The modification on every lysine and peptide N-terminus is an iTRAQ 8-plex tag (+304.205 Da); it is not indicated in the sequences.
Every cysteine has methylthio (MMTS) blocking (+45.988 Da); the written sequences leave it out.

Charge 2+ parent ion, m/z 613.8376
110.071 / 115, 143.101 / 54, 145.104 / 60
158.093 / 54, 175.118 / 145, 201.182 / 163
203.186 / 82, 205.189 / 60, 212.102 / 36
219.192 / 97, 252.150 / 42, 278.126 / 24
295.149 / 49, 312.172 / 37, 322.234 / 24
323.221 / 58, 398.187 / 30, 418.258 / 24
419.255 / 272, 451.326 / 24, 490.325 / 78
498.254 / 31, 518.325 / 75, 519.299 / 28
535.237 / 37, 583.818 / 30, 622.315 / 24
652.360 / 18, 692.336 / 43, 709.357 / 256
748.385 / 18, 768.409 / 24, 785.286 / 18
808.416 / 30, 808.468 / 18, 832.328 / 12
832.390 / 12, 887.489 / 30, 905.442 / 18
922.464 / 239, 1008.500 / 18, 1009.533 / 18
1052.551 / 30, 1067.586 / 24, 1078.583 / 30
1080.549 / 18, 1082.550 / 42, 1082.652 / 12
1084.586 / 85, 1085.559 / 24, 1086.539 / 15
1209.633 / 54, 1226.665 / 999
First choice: NVPNWHR
How sure: firm
Calculated monoisotopic mass: 1225.6623 Da | Mass error: -1.3 ppm | Bond coverage: 5 of 6 | Protein's organism: Homo sapiens | Neutral mass: 1225.661 Da | Order taken from the database: P3-N4
Interpreted peaks:
  175.12 y(1)
  312.17 y(2)
  498.25 y(3)
  709.36 y(5)
  808.42 y(6)
  419.26 b(1)
  518.33 b(2)
  1052.55 b(6)
  158.09 y(1)-NH3
  295.15 y(2)-NH3
  490.33 a(2)
  1226.67 parent
  535.24 PNWH internal
  110.07 imm H

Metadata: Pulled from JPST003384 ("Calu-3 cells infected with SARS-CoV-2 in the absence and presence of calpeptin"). The material is from Homo sapiens. Digestion enzyme: trypsin. The spectra were recorded on TripleTOF 5600.